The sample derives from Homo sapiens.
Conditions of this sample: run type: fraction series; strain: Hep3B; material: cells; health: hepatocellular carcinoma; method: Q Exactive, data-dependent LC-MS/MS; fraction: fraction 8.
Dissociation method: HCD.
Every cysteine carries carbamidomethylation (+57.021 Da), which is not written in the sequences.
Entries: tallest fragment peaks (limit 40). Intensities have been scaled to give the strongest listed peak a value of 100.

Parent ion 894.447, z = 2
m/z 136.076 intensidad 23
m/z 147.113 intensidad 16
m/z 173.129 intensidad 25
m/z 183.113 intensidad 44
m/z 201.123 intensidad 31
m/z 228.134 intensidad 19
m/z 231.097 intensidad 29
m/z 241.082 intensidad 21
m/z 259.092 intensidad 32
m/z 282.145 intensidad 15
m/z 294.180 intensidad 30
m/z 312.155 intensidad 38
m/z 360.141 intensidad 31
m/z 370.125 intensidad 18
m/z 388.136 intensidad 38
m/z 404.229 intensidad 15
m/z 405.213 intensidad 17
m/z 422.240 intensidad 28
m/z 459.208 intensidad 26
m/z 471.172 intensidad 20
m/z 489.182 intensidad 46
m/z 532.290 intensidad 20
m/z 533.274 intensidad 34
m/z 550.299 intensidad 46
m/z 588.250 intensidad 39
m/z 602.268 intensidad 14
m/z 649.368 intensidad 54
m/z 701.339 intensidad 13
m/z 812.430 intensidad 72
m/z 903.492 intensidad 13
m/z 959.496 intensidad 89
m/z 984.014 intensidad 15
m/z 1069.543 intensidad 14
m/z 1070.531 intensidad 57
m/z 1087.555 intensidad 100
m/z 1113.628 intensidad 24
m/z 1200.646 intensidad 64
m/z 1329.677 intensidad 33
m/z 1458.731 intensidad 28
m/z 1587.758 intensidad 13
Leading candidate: VTEEEIQFYVQQFK, 0.99
Calculated monoisotopic mass: 1786.8778 Da
From protein: Bifunctional epoxide hydrolase 2 (EPHX2, P34913)
Residues: 442-455
Residues the ladder does not order: V1-T2
Ion assignments:
136.076  Imm-Y
147.113  y1
173.129  a2
183.113  b2-H2O
201.123  b2
228.134  int VQ
231.097  int TE
241.082  int EE-H2O
259.092  int EE
294.180  y2
312.155  b3-H2O
360.141  int TEE
370.125  int EEE-H2O
388.136  int EEE
404.229  y3-H2O
405.213  y3-NH3
422.240  y3
459.208  b4
489.182  int TEEE
532.290  y4-H2O
533.274  y4-NH3
550.299  y4
588.250  b5
649.368  y5
701.339  b6
812.430  y6
959.496  y7
1070.531  y8-NH3
1087.555  y8
1200.646  y9
1329.677  y10
1458.731  y11
1587.758  y12